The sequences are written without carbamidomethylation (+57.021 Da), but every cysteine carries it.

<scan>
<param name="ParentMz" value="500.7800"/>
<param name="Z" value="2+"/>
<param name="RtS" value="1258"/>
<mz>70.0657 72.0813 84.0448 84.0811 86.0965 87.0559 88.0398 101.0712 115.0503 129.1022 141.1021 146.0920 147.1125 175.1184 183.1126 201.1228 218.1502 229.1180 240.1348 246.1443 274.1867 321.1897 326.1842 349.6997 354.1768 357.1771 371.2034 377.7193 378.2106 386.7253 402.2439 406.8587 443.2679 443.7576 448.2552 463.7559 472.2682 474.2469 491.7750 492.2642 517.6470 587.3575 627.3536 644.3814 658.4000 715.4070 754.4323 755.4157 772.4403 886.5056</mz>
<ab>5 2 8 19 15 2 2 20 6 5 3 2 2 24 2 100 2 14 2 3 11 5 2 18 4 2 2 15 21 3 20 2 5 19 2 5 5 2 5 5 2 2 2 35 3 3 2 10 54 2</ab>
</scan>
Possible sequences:
* DIQK(+114.04)QVR, 0.99
Mods: a diglycine remnant of ubiquitin on K4
Elemental formula: C41H73N15O14
Cleavages seen: 6 of 6
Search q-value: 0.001
Species: Mus musculus
Order not shown by the fragments: none
Annotation:
72.08	V immonium
84.04	Q-17 immonium
86.10	L/I immonium
88.04	a1
101.07	Q immonium
175.12	y1
201.12	a2
229.12	b2
274.19	y2
357.18	b3
371.20	internal-QK(+114.04)
378.21	y5-17(2+)
386.73	y5(2+)
402.24	y3
443.27	y6(2+)
491.78	p-18(2+)
492.26	p-17(2+)
627.35	y4-17
644.38	y4
755.42	y5-17
772.44	y5

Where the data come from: This one is from Mus musculus. Urea lysis, DTT reduction, iodoacetamide alkylation, trypsin digestion, C18 desalting, K-ε-GG antibody enrichment (PTMScan); nanoLC on 30 cm C18 column, Q Exactive Plus data-dependent top 10, positive mode. Conditions of this sample: material: macrophages; treatment: vehicle (PBS); extract: K-ε-GG ubiquitin remnant peptide enrichment. enzyme=trypsin. Dissociation method: HCD.